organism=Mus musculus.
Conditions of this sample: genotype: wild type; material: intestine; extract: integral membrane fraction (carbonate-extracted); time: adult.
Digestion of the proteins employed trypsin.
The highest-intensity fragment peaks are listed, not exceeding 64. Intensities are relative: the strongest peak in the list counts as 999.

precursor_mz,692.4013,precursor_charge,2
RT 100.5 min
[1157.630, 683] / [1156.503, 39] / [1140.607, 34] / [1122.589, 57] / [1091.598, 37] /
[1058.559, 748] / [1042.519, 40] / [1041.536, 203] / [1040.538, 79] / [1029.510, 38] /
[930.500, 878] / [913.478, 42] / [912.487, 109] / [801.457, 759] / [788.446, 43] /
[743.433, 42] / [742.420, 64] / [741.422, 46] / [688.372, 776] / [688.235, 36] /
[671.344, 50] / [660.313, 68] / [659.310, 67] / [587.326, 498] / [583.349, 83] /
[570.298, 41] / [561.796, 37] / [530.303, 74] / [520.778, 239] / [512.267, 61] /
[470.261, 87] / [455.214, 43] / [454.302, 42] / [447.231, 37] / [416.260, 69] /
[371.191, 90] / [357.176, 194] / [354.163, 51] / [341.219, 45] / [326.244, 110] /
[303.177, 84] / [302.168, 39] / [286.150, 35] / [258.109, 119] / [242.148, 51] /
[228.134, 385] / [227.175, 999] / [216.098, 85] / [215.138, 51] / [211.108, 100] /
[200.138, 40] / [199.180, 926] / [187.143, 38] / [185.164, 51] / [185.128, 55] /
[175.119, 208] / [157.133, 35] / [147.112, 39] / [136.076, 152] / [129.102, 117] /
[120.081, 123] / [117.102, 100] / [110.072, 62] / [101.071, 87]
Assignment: LIVQELTGNLQR
Confidence: firm
Other contenders: nothing close
Precursor mass error: -0.1 ppm; Explained intensity: 83%; Bonds covered: 10 of 11; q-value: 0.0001; Protein's organism: Mus musculus
Peaks accounted for: b_2 at 227.175 | a_2 at 199.180 | y_8 at 930.500 | y_6 at 688.372 | y_7 at 801.457 | y_9 at 1058.559 | y_10 at 1157.630 | y_5 at 587.326 | VQ internal at 228.134 | y_9-H2O^2+ at 520.778 | y_1 at 175.119 | y_9-NH3 at 1041.536 | VQE internal at 357.176 | QE internal at 258.109 | b_3 at 326.244 | y_8-H2O at 912.487 | QEL internal at 371.191 | IVQE internal at 470.261 | Q immonium at 101.071 | y_2 at 303.177 | b_5 at 583.349 | y_4 at 530.303 | y_3 at 416.260 | LQ internal at 242.148 | LT internal at 215.138 | y_6-NH3 at 671.344 | IVQ internal at 341.219 | y_8-NH3 at 913.478 | b_4 at 454.302 | y_5-NH3 at 570.298 | VQ-CO internal at 200.138 | LT-CO internal at 187.143 | y_2-NH3 at 286.150 | y_10-NH3 at 1140.607